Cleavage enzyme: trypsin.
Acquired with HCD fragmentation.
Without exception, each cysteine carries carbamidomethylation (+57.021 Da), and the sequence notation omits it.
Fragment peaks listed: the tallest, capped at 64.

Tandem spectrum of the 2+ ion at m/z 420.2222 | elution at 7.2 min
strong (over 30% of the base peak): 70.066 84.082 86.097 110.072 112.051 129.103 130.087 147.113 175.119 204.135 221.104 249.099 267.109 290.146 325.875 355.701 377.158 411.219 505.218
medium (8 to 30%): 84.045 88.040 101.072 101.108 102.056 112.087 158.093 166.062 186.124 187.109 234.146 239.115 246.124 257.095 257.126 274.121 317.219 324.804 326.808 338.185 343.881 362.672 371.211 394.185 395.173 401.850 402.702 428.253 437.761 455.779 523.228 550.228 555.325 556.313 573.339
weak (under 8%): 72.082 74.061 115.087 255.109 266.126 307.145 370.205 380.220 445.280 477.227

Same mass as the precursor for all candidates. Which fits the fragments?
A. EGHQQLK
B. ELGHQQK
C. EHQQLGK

Option: C; peptide: EHQQLGK.

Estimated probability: 0.99
Explained peaks: 147.113 (y1+); 204.135 (y2+); 317.219 (y3+); 445.280 (y4+); 573.339 (y5+); 355.701 (y6++); 267.109 (b2+); 395.173 (b3+); 523.228 (b4+); 129.103 (y1-H2O+); 130.087 (y1-NH3+); 186.124 (y2-H2O+); 187.109 (y2-NH3+); 428.253 (y4-NH3+); 556.313 (y5-NH3+); 249.099 (b2-H2O+); 377.158 (b3-H2O+); 505.218 (b4-H2O+); 102.056 (a1+); 239.115 (a2+); 411.219 (precursor-H2O++); 257.126 (internal QQ); 266.126 (internal HQ); 394.185 (internal HQQ); 84.045 (Imm-E-H2O); 84.082 (Imm-K-NH3); 86.097 (Imm-L/I); 101.072 (Imm-Q); 101.108 (Imm-K); 110.072 (Imm-H)